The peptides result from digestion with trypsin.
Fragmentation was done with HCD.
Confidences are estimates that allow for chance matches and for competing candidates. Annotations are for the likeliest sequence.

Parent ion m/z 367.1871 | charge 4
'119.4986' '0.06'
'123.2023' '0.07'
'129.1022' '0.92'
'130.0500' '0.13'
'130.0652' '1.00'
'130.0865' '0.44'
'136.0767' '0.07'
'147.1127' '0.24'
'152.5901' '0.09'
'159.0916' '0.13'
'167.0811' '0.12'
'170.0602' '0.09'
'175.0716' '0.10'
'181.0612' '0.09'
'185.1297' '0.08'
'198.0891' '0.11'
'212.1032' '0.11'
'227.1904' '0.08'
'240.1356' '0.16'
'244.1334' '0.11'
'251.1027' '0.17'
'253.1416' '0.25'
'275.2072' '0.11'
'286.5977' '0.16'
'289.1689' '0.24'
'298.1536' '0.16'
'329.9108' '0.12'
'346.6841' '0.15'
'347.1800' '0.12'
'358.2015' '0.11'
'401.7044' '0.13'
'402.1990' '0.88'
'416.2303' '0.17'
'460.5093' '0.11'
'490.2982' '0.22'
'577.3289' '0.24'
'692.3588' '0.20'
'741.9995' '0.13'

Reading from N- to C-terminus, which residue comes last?
Lysine (K)

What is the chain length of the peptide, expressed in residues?
12 residues long.

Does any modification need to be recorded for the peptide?
No reportable modification.

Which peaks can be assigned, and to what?
y1: 147.1127
y2: 275.2072
y4: 490.2982
y5: 577.3289
y5^2+: 289.1689
y6: 692.3588
y6^2+: 346.6841
b3: 416.2303
y1-H2O: 129.1022
y1-NH3: 130.0865
y7-H2O^2+: 401.7044
y7-NH3^2+: 402.1990
b2-NH3: 298.1536
int(SS): 175.0716
imm W: 159.0916

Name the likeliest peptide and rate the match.
KWTETQDSSQKK
ID confidence: high, 99%

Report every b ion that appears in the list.
b3.

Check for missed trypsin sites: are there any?
Missed cleavage count: 2; located after K1 and K11.

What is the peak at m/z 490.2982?
The ion observed at m/z 490.2982 is y4. It represents the last 4 residues (SQKK), charge 1+.